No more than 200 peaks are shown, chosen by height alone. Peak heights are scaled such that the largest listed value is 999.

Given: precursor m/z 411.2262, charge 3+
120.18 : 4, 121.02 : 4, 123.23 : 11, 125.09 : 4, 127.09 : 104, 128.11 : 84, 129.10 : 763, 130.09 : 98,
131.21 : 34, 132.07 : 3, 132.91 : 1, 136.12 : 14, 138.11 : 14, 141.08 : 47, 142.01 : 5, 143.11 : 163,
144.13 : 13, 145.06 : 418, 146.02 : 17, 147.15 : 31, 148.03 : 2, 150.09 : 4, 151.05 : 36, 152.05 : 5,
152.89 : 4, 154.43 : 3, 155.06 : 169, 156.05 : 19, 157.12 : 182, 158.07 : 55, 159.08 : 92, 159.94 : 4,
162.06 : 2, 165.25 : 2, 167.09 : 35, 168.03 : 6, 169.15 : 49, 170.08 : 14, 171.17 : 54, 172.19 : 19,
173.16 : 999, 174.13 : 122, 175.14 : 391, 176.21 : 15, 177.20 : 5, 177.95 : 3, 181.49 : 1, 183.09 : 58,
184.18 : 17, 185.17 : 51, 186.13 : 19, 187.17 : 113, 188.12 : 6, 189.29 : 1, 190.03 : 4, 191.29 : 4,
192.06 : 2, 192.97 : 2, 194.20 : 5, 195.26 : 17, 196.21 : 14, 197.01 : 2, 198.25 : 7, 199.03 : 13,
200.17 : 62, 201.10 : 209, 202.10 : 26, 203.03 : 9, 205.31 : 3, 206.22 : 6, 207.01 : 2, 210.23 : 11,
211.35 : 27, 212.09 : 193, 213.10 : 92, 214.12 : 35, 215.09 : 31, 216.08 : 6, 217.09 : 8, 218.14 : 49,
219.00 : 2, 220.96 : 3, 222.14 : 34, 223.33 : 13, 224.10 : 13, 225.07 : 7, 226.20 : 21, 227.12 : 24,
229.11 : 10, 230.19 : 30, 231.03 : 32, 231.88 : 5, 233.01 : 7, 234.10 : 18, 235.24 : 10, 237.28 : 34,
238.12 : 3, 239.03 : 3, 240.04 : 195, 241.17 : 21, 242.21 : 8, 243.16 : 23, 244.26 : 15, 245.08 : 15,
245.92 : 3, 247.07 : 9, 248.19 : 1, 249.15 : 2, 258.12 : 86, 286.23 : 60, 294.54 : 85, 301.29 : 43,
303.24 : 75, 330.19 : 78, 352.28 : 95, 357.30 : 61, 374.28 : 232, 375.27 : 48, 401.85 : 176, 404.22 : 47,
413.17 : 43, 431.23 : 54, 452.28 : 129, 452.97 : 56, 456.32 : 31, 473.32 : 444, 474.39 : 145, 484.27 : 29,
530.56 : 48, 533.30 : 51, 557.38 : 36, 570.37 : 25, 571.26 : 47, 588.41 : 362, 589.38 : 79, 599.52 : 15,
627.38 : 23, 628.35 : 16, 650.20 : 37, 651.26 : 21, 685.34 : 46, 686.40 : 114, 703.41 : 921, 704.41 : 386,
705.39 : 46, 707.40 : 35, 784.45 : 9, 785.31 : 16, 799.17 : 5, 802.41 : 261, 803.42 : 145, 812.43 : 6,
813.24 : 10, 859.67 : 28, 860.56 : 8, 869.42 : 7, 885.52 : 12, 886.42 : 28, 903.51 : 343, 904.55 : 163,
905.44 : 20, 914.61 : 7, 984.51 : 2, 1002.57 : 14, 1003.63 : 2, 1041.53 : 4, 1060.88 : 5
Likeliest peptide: ATGVTVDDVAKR (confidence 99%)
Mods: none
Theoretical neutral mass: 1230.6568 Da
Matched intensity: 59%
Cleavages seen: 10 of 11
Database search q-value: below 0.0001
From protein: Glycine dehydrogenase (decarboxylating) (gcvP, A0QYF7)
Protein positions: 811-822
Measured neutral mass: 1230.657 Da
Order taken from the database: A1-T2
Fragment assignments: a2 145.06; b2-H2O 155.06; y1-H2O 157.12; b2 173.16; y1 175.14; b3-H2O 212.09; b3 230.19; y2-NH3 286.23; y2 303.24; y6++ 352.28; y3 374.28; y3 M+1 375.27; y7++ 401.85; y8++ 452.28; y4 473.32; y4 M+1 474.39; y5-H2O 570.37; y5 588.41; y5 M+1 589.38; y6-H2O 685.34; y6-NH3 686.40; y6 703.41; y6 M+1 704.41; y7 802.41; y7 M+1 803.42; y8 903.51; y8 M+1 904.55

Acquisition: The sample was sourced from Mycolicibacterium smegmatis. Sample conditions: material: whole cells; medium: Middlebrook 7H9; time: mid-exponential phase (OD600 0.8); genotype: nagA deletion mutant. The proteins had been digested by trypsin. The peptides were measured on Orbitrap Fusion. Fragment masses are of low resolution, good to about 0.5 m/z.